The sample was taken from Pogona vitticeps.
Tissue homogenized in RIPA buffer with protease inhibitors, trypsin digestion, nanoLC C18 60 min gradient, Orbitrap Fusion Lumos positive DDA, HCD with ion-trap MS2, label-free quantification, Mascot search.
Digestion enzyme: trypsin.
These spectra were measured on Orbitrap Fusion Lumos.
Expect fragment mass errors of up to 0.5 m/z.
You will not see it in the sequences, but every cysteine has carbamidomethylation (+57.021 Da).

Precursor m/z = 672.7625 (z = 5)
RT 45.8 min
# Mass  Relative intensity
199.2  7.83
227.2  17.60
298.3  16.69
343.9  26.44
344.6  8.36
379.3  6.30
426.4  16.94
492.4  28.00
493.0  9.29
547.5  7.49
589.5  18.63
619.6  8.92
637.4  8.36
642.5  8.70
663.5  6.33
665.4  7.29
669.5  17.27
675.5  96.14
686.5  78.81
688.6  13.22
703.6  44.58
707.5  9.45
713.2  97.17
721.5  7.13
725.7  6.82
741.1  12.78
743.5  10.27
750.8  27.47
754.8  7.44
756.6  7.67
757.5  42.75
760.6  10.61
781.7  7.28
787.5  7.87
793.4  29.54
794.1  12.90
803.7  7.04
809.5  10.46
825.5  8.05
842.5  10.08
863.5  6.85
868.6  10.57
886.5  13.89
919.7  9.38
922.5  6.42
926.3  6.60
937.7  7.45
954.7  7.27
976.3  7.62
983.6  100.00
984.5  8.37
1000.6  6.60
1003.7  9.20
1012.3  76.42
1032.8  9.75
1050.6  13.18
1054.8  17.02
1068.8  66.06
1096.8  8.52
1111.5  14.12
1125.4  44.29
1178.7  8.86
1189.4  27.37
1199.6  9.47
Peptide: GKSQQLTVSAAQKPRPSSGNLLQPEAPYGPPR, almost certain, 99%
Calculated mass: 3358.7746 Da; Intensity explained: 58%; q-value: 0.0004; Precursor neutral mass: 3358.776 Da
Assignments: 983.6 = y9, 675.5 = b20³⁺, 686.5 = y6, 1012.3 = b20²⁺, 1068.8 = b21²⁺, 1125.4 = b22²⁺, 757.5 = y7, 793.4 = b23³⁺, 750.8 = b22³⁺, 1189.4 = b23²⁺, 343.9 = y6²⁺, 589.5 = y5, 426.4 = y4, 886.5 = y8, 868.6 = b25³⁺ or y8-H2O, 743.5 = b7, 1199.6 = b12, 642.5 = b6, 984.5 = y9 M+1, 637.4 = b19³⁺, 825.5 = b8-NH3 or b24³⁺, 1000.6 = b10, 379.3 = y7²⁺